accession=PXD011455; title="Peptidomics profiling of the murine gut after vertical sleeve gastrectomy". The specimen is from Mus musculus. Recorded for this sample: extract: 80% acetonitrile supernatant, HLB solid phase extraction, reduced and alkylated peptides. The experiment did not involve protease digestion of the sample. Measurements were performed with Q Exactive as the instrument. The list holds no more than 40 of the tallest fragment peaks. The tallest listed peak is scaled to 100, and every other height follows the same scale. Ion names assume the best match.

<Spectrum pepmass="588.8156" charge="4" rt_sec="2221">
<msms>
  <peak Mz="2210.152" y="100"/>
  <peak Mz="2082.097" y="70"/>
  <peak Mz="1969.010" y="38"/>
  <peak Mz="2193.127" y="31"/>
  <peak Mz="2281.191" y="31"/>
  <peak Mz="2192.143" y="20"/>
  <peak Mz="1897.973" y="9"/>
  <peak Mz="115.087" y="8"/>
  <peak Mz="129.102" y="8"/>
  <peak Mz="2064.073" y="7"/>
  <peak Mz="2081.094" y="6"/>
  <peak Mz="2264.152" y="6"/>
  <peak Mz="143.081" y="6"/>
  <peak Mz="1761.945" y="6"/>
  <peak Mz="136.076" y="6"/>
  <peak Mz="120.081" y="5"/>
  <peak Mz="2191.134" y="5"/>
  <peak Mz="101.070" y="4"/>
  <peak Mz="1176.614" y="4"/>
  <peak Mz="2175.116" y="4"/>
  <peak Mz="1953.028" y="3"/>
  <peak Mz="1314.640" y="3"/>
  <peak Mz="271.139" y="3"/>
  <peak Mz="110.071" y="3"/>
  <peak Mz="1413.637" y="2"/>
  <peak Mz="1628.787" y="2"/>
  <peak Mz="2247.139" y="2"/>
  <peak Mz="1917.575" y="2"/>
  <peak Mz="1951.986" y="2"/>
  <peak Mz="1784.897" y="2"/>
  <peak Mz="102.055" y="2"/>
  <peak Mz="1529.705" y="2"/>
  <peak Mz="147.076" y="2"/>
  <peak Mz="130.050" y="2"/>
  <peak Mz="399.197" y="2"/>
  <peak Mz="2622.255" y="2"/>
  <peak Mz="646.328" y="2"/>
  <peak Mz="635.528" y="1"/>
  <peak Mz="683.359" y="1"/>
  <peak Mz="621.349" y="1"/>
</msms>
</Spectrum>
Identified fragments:
1314.640 y11
1628.787 y14 +VTN
1784.897 y15 +R
1897.973 y16 +I
1969.010 y17 +A
2082.097 y18 +L
2210.152 y19 +Q
2281.191 y20 +A
143.081 b2 +AA
271.139 b3 +Q
130.050 y1-H2O
1951.986 y17-NH3
2064.073 y18-H2O
2192.143 y19-H2O
2193.127 y19-NH3
2264.152 y20-NH3
115.087 a2
1176.614 precursor 2+
101.070 imm Q
102.055 imm E
Hits: {"AAQLAIRVTNPNARLRSEENE": "probable, 90%"}
Mods: none
Chemical formula: C97H166N34O34
Calculated mass: 2351.2306 Da
Precursor mass error: +1.2 ppm
Share of listed intensity explained: 84%
Protein: Large ribosomal subunit protein eL32 (Rpl32, P62911)
Residues: 115-135
Taxon: Mus musculus
Order not shown by the fragments: V8-N10, P11-E21